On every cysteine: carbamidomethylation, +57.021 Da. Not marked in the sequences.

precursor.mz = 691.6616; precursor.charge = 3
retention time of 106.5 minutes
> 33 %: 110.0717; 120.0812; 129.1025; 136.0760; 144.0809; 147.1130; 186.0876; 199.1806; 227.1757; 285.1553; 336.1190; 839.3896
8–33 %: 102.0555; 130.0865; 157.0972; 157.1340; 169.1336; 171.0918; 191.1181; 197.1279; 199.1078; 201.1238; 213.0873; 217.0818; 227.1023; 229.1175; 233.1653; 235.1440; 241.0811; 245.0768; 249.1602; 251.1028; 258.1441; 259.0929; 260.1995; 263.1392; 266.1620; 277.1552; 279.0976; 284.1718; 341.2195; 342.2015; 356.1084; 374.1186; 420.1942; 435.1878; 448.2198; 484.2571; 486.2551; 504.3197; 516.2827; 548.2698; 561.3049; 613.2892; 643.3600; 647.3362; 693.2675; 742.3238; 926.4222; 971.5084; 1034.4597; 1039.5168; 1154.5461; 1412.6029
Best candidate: ILDYGVEEDLSPEEAEHK
Confidence in the match: near certain, 99%
PTMs: none
Precursor error: +2.1 ppm
Matched intensity: 64%
Precursor neutral mass: 2071.963 Da
Order not fixed by the main ion series: Y4-V6, A15-E16
Annotated peaks: imm(E) (102.0555) | imm(H) (110.0717) | y(1)-18 (129.1025) | y(1)-17 (130.0865) | imm(Y) (136.0760) | y(1) (147.1130) | int(GV) (157.0972) | int(PE-28) (199.1078) | a(2) (199.1806) | int(LS) (201.1238) | int(ED-28) (217.0818) | int(PE) (227.1023) | b(2) (227.1757) | int(LD) (229.1175) | int(EE-18) (241.0811) | int(ED) (245.0768) | int(DY-28) (251.1028) | int(EE) (259.0929) | y(2)-18 (266.1620) | int(DY) (279.0976) | y(2) (284.1718) | int(DYG) (336.1190) | b(3) (342.2015) | int(EED-18) (356.1084) | int(EED) (374.1186) | y(7)^2 (420.1942) | int(DYGV) (435.1878) | y(4) (484.2571) | y(5) (613.2892) | y(6) (742.3238) | y(7) (839.3896) | y(8) (926.4222) | b(9) (1034.4597) | y(9) (1039.5168) | y(10) (1154.5461) | y(12) (1412.6029)

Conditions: Species: Homo sapiens. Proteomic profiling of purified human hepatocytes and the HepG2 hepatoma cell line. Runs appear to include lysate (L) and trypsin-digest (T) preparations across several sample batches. Experimental condition: method: Q Exactive, LC-MS/MS. The spectra were recorded with HCD fragmentation.